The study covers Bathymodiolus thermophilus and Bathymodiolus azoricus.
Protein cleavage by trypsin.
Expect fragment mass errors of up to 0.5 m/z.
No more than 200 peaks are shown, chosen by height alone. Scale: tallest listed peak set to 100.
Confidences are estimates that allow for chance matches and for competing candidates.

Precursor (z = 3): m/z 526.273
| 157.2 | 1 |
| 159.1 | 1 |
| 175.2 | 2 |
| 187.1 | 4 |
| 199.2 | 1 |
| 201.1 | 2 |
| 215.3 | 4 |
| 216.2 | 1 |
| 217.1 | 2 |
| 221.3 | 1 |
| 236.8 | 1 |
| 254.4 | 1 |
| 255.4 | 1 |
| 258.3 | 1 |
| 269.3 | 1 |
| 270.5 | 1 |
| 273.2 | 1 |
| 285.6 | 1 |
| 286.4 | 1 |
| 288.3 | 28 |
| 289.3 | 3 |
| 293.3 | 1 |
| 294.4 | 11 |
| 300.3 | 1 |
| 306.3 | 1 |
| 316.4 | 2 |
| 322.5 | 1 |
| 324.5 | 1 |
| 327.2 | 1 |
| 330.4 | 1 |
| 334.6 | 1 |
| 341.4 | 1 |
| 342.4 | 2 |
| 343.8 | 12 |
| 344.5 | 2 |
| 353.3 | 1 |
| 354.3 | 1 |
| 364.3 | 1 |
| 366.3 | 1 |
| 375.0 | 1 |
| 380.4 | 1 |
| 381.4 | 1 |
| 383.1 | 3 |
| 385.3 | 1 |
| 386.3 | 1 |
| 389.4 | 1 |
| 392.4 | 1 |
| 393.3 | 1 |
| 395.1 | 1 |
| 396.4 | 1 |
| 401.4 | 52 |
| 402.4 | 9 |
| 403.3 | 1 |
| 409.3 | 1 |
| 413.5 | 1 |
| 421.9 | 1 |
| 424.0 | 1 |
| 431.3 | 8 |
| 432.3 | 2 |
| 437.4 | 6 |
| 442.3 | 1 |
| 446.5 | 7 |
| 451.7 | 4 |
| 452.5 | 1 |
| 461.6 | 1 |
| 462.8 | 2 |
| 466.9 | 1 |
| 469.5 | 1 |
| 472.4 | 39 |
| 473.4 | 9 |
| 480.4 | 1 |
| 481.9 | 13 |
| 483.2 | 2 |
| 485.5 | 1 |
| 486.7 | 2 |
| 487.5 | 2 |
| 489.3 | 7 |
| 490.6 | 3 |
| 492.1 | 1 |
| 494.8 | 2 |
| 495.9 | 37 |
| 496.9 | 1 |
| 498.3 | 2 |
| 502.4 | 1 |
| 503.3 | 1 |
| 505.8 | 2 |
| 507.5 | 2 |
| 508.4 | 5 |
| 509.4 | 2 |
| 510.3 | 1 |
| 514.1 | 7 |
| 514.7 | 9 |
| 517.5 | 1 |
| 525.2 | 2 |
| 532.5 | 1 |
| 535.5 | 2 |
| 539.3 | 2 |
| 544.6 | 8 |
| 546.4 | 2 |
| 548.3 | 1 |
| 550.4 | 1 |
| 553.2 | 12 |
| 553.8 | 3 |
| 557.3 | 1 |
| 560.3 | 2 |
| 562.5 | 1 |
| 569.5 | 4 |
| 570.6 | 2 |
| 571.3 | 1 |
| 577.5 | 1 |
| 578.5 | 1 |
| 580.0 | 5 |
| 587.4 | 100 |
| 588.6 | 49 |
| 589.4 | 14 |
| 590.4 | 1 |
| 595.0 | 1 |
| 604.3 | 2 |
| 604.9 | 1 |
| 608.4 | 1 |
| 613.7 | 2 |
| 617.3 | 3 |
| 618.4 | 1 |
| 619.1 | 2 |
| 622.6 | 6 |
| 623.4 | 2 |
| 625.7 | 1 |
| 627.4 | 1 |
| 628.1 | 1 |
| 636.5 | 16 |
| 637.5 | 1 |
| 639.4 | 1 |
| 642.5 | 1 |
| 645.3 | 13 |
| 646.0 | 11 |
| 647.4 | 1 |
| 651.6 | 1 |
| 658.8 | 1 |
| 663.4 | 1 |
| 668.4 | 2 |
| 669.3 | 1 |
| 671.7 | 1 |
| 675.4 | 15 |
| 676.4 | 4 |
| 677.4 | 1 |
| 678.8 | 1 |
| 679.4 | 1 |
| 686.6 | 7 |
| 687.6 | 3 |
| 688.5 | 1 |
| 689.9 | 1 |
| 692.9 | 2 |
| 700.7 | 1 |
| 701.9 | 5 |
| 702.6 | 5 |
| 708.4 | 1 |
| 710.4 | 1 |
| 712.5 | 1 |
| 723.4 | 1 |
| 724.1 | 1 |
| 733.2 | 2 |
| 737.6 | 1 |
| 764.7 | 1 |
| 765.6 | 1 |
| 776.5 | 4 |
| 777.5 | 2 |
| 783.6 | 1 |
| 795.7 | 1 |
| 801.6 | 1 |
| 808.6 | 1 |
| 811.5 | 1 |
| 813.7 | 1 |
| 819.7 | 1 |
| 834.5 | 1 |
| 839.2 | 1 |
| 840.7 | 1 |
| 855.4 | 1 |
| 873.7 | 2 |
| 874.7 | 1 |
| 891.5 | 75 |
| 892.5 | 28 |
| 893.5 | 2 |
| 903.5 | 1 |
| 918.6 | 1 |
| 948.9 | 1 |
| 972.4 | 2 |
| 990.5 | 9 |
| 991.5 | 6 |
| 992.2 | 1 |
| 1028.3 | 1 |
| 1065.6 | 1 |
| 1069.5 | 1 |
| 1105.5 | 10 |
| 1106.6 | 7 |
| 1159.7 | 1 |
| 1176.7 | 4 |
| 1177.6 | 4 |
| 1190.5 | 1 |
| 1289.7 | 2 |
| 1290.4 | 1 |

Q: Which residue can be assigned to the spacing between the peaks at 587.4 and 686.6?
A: The step is 99.2; valine (V) has residue mass 99.1 and matches it.

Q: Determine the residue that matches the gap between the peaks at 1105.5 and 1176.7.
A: The spacing comes out at 71.2. That corresponds to alanine (A), residue mass 71.0.

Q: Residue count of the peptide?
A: Residues: 14.

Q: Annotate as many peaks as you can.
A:
  288.3 y2
  472.4 y4
  587.4 y5
  294.4 y5^2+
  686.6 y6
  343.8 y6^2+
  451.7 y8^2+
  342.4 b3
  489.3 b4
  675.4 b6
  776.5 b7
  891.5 b8
  446.5 b8^2+
  990.5 b9
  495.9 b9^2+
  1105.5 b10
  553.2 b10^2+
  1176.7 b11
  1289.7 b12
  645.3 b12^2+
  701.9 b13^2+
  437.4 b8-H2O^2+
  580.0 b11-H2O^2+
  636.5 b12-H2O^2+
  401.4 y3 or y7^2+
  473.4 y4 isotope
  676.4 b6 isotope
  687.6 y6 isotope
  777.5 b7 isotope
  892.5 b8 isotope
  991.5 b9 isotope
  1106.6 b10 isotope
  1177.6 b11 isotope

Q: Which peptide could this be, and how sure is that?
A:
1) LPMFGETDVDAILR - 99%

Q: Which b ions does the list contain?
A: b3, b4, b6, b7, b8, b9, b10, b11, b12 and b13.

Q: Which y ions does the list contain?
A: y2, y4, y5, y6 and y8.